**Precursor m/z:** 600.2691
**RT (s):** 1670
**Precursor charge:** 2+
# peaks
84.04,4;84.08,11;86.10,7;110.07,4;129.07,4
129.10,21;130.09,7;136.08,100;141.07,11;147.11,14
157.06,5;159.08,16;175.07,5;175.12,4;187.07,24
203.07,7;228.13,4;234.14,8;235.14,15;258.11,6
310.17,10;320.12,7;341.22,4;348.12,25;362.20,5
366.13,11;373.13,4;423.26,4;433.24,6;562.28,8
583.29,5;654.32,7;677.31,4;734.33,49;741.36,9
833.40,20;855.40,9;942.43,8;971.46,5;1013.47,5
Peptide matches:
* ADASNSAC[+57.0215]LYK (99%)
Modified residues: carbamidomethylation on C8 | Error: -4.3 ppm | Intensity explained: 54% | Cleavages seen: 9 of 10 | Species: Sparus aurata | Stretches of unproven order: A1-D2
Labelled peaks:
136.08 Imm-Y
187.07 b2
129.10 y1-H2O
159.08 a2
147.11 y1
84.08 Imm-K-NH3
310.17 y2
741.36 y6
855.40 y7
942.43 y8
86.10 Imm-L/I
130.09 y1-NH3
654.32 y5
258.11 b3
583.29 y4
1013.47 y9
423.26 y3

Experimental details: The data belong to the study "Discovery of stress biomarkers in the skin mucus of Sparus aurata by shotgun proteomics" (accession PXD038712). The sample was sourced from Sparus aurata. Digested with trypsin. Instrument: Q Exactive.